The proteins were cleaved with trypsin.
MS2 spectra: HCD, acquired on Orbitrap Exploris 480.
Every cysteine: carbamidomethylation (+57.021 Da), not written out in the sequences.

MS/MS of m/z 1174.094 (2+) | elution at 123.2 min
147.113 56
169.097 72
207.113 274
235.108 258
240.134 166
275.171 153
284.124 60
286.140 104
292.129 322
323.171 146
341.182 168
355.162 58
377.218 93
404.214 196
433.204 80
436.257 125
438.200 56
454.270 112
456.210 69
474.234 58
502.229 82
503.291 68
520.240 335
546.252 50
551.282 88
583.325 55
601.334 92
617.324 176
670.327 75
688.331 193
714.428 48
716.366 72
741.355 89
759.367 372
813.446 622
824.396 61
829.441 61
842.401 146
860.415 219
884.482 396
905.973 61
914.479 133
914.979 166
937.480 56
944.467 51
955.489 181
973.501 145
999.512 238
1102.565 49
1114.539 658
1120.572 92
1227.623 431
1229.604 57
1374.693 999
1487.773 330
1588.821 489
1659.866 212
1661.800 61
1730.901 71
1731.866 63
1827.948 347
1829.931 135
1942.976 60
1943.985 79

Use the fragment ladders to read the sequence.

The precursor, m/z 1174.094 with charge state 2+, has neutral mass 2346.173 Da.

From the C-terminus, the y series, with water plus one proton (19.018) as its origin:
y1 147.113: +128.095 = K
y(n) 275.171: +128.058 = perhaps Q, or A + G (order unknown)
y(n) 404.214: +129.043 = E
y(n) 617.324: +213.110 = perhaps G + R, or N + V (order unknown)
y(n) 813.446: +196.122 = perhaps P + V (order unknown)
y(n) 884.482: +71.036 = A
y(n) 999.512: +115.030 = D
y(n) 1114.539: +115.027 = D
y(n) 1227.623: +113.084 = L/I
y(n) 1374.693: +147.070 = F
y(n) 1487.773: +113.080 = L/I
y(n) 1588.821: +101.048 = T
y(n) 1659.866: +71.045 = A
y(n) 1730.901: +71.035 = A
y(n) 1827.948: +97.047 = P
y(n) 1942.976: +115.028 = D
Whole peptide (MH+) minus the last y ion: 404.20 = a gap (residues unknown)

b series | from N-terminus | start H+ (1.007):
b2 235.108: +234.101 = perhaps A + Y, or F + S, or H + P (order unknown)
b3 292.129: +57.021 = G
b5 520.240: +228.111 = perhaps D + L/I, or E + V, or M + P (order unknown)
b7 688.331: +168.091 = perhaps A + P (order unknown)
b8 759.367: +71.036 = A
b9 860.415: +101.048 = T
b10 973.501: +113.086 = L/I
b11 1120.572: +147.071 = F
b(n) 1943.985: +823.413 = a gap (residues unknown)

b 292.129 plus y 1942.976 differs from the neutral mass plus two protons by 113.08 = L/I

Result: [234.101 Da]GLDPAATLFLDDA[196.122 Da][213.110 Da]E[128.058 Da]K, incomplete where a mass is shown. L = Leu or Ile.

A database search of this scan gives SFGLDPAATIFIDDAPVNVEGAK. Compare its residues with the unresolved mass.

- SF: calculated 234.100, observed 234.101
- PV: calculated 196.121, observed 196.122
- NV: calculated 213.111, observed 213.110
- GA: calculated 128.059, observed 128.058
Calculated mass 2346.174 Da; observed 2346.173 Da.

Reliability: firm, 99%
Fragment matches: y1 = 147.113 | y3 = 275.171 | y4 = 404.214 | y6 = 617.324 | y8 = 813.446 | y9 = 884.482 | y10 = 999.512 | y11 = 1114.539 | y12 = 1227.623 | y13 = 1374.693 | y14 = 1487.773 | y15 = 1588.821 | y16 = 1659.866 | y17 = 1730.901 | y18 = 1827.948 | y18 2+ = 914.479 | y19 = 1942.976 | b2 = 235.108 | b3 = 292.129 | b5 = 520.240 | b7 = 688.331 | b8 = 759.367 | b9 = 860.415 | b10 = 973.501 | b11 = 1120.572 | b19 = 1943.985 | y18-NH3 2+ = 905.973 | b5-H2O = 502.229 | b8-H2O = 741.355 | b9-H2O = 842.401 | b10-H2O = 955.489 | b11-H2O = 1102.565 | a2 = 207.113 | internal-PA = 169.097 | internal-PAA = 240.134 | internal-DPA = 284.124 | internal-GLD = 286.140 | internal-PAAT = 341.182 | internal-DPAA = 355.162 | internal-PAATIF = 601.334 | y18 2+ 13C = 914.979